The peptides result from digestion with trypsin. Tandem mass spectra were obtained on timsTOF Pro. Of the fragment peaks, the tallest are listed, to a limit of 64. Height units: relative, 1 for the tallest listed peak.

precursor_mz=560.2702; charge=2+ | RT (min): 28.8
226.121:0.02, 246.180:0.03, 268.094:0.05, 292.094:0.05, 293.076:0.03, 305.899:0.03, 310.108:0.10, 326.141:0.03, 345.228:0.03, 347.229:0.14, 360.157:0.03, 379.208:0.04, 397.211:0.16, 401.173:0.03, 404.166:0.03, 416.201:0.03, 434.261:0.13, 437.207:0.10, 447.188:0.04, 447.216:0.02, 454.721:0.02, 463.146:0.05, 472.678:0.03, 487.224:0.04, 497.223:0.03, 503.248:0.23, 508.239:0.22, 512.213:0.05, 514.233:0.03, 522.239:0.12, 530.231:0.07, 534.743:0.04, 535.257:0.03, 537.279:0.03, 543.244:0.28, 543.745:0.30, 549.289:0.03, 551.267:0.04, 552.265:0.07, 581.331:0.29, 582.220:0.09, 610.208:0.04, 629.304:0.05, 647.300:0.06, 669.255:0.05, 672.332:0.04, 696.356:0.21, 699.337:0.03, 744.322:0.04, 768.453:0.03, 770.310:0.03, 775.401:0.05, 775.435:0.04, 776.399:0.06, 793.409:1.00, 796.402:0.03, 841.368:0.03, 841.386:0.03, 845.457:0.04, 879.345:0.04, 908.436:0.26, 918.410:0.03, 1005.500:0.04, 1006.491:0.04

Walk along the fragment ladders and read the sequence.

A neutral mass of 1118.526 Da follows from the precursor at m/z 560.2702 with charge 2+.

y fragments, read from the C-terminus, starting with one water and one proton (19.018):
y2 246.180: +227.162 = perhaps K + V (order unknown)
y3 347.229: +101.049 = T
y4 434.261: +87.032 = S
y5 581.331: +147.070 = F
y6 696.356: +115.025 = D
y7 793.409: +97.053 = P
y8 908.436: +115.027 = D
Delta (MH+ - last y): 211.10 = perhaps N + P (order unknown)

The steps fix [211.10]DPDFST[227.162], where a mass stands for residues that they leave open.

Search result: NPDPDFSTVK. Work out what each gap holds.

NP accounts for the 211.10 gap (calc. 211.096).
VK accounts for the 227.162 gap (calc. 227.163).
The whole peptide comes to 1118.524 Da, against 1118.526 measured.

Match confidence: 99%
Annotation:
246.180	y(2)
347.229	y(3)
434.261	y(4)
581.331	y(5)
696.356	y(6)
793.409	y(7)
397.211	y(7)++
908.436	y(8)
454.721	y(8)++
503.248	y(9)++
775.401	y(7)-H2O
669.255	b(6)-NH3
551.267	precursor-H2O++
360.157	int. PDF
447.188	int. PDFS
647.300	int. PDFSTV